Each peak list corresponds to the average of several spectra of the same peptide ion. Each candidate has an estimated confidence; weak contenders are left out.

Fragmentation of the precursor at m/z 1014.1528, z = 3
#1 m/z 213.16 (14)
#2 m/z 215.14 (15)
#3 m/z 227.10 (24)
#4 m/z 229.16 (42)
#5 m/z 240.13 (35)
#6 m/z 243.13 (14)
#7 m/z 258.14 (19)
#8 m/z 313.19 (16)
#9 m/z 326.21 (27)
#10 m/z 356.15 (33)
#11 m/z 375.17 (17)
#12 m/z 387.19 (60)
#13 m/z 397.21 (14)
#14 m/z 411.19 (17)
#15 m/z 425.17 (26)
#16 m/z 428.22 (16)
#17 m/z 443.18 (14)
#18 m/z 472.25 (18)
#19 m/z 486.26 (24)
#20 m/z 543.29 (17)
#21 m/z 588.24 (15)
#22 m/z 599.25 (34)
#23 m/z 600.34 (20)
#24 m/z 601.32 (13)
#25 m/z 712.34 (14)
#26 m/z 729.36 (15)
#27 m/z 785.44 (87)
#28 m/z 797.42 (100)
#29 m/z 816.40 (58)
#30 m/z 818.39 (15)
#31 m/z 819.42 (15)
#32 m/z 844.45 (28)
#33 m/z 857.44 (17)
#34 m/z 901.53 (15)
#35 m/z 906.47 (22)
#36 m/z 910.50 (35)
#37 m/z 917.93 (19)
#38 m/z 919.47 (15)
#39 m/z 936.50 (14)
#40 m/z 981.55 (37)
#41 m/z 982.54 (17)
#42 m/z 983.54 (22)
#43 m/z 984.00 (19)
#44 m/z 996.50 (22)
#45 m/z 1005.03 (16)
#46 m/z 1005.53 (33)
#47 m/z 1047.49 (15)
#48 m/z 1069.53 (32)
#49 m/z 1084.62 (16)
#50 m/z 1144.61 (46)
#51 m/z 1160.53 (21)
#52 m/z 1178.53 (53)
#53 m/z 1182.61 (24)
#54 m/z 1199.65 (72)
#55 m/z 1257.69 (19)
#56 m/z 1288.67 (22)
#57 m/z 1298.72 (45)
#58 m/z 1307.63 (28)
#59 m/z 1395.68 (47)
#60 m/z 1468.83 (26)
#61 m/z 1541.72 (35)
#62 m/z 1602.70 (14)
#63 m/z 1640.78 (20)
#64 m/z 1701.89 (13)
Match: VFDTAFHQTMPEESYLYALPYNLYK
Probability: 0.90
Modifications: none; Theoretical neutral mass: 3039.4364 Da; Share of listed intensity explained: 25%; Organism: Escherichia coli; Order not shown by the fragments: V1-H7, Q8-T9, P11-Y15, P20-K25
Interpreted peaks: 797.42: y6, 910.50: y7, 981.55: y8, 1144.61: y9, 1257.69: y10, 818.39: b7, 1047.49: b9, 1178.53: b10, 1160.53: b10-H2O, 1602.70: b14-H2O, 356.15: internal PEE, 375.17: internal PYN, 443.18: internal PEES, 982.54: y8 13C

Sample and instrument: Source species: Escherichia coli. How were the ions fragmented? By HCD.